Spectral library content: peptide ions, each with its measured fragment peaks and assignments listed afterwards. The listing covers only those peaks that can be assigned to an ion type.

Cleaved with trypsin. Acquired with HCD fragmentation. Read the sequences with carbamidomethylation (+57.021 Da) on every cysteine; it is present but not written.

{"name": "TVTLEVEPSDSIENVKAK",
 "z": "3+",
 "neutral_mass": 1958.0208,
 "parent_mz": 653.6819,
 "ms2": [[1415.733, 5, "y13"], [1316.670, 12, "y12"], [1187.627, 53, "y11"], [1170.606, 5, "y11-NH3"], [1090.586, 4, "y10"], [1003.541, 4, "y9"], [888.512, 7, "y8"], [879.953, 21, "y16^2+"], [829.427, 5, "y15^2+"], [772.889, 16, "y14^2+"], [763.887, 10, "y14-H2O^2+"], [754.393, 4, "b7-H2O"], [708.368, 9, "y13^2+"], [688.390, 7, "y6"], [658.836, 8, "y12^2+"], [649.836, 9, "y12-H2O^2+"], [648.001, 6, "precursor-NH3^3+"], [647.675, 6, "precursor-H2O^3+"], [594.315, 38, "y11^2+"], [559.353, 5, "y5"], [471.247, 4, "internal-LEVE"], [443.250, 7, "internal-VTLE"], [415.257, 5, "b4"], [397.244, 6, "b4-H2O"], [344.180, 17, "internal-TLE"], [302.170, 14, "b3"], [284.160, 11, "b3-H2O"], [243.133, 6, "internal-LE"], [229.119, 7, "internal-EV"], [218.150, 7, "y2"], [215.139, 20, "internal-TL"], [211.107, 6, "internal-EV-H2O"], [201.123, 46, "b2"], [187.144, 28, "internal-TL-CO"], [173.128, 100, "a2"], [147.113, 4, "y1"]]}
Conf.: firm, 99%